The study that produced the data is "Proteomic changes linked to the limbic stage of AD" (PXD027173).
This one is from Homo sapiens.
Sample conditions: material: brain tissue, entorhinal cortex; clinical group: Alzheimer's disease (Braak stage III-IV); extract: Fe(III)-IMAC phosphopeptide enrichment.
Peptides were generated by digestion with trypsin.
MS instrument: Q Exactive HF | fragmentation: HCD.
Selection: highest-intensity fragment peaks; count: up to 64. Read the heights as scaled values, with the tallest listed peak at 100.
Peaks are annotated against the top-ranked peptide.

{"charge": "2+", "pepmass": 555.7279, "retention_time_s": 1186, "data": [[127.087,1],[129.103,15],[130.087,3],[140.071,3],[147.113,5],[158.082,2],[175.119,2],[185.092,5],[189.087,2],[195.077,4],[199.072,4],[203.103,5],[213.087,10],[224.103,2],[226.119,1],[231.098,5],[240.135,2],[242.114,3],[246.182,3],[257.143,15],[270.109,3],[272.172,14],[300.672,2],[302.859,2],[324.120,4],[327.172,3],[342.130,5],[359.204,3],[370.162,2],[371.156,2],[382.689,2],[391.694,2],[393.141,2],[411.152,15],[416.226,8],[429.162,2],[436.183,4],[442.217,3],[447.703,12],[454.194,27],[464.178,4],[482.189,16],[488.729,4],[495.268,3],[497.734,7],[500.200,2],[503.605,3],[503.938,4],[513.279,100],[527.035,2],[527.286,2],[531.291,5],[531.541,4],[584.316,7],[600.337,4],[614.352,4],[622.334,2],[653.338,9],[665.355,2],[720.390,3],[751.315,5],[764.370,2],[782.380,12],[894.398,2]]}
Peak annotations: 513.279 y5, 257.143 y5++, 272.172 y2, 782.380 y8-H3PO4, 213.087 b2-H2O, 653.338 y7-H3PO4, 416.226 y4, 584.316 y6, 231.098 b2, 751.315 y7, 185.092 internal-SP, 203.103 a2, 342.130 b3-H2O, 442.217 y9-H3PO4++, 495.268 y5-H2O, 359.204 y3, 242.114 internal-PGS, 327.172 y7-H3PO4++, 224.103 internal-PGS-H2O, 429.162 b4-H3PO4, 175.119 y1, 500.200 b5-H3PO4, 391.694 y8-H3PO4++, 226.119 internal-APG
Best match: ETES[Phospho]APGSPR
ID confidence: very high, 99%
Chemical formula: C41H68N13O21P
Matched intensity: 55%
Cleavages seen: 8 of 9
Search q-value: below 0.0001
Taxon: Homo sapiens